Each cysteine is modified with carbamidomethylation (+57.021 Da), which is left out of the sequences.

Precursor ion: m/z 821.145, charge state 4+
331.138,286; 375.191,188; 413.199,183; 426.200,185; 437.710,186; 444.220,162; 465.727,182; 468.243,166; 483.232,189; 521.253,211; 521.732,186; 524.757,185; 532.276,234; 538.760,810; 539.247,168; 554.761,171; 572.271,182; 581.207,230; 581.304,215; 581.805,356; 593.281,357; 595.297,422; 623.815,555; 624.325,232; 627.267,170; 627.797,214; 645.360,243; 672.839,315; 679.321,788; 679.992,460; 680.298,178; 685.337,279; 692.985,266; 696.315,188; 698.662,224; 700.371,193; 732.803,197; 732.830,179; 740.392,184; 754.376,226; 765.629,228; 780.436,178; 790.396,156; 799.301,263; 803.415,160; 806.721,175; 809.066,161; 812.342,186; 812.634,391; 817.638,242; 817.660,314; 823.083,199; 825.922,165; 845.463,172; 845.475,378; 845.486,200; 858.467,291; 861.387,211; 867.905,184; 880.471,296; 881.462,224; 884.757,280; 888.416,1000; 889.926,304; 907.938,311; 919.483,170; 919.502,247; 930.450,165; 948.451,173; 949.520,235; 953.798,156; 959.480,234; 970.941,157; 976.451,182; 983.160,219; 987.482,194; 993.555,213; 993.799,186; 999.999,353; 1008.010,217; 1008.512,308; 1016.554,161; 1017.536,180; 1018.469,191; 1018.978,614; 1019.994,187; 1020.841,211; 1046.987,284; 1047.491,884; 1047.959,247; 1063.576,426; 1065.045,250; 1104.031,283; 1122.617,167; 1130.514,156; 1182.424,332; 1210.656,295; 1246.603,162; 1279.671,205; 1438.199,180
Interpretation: GHDIHSSLTQLGPYPTIDGNVICHETEYK
Assignment confidence: high, 90%
PTMs: only the fixed ones
Molecular formula: C143H217N39O48S
Bond coverage: 7 of 28
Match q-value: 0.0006
From protein: ATP-dependent RNA helicase SrmB (NEF87_000481, A0ABY6HL95)
Residues: 467-495
Taxon: Candidatus Lokiarchaeum
Observed mass: 3280.551 Da
Peak assignments: 732.830 -> y12++, 888.416 -> y15++, 1018.469 -> y17++, 679.321 -> y17+++, 1046.987 -> y18++, 953.798 -> y25+++, 948.451 -> b9, 538.760 -> b10++, 595.297 -> b11++, 1246.603 -> b12, 623.815 -> b12++, 930.450 -> b9-H2O, 465.727 -> b9-H2O++

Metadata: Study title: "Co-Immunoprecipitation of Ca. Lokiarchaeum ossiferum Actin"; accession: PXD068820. organism=Candidatus Lokiarchaeum ossiferum. Sample details: material: formaldehyde-crosslinked cell lysate; treatment: anti-Lokiactin antibody pull-down; extract: immunoprecipitation, on-bead digest. The protease used was trypsin. Tandem mass spectra were obtained on timsTOF HT.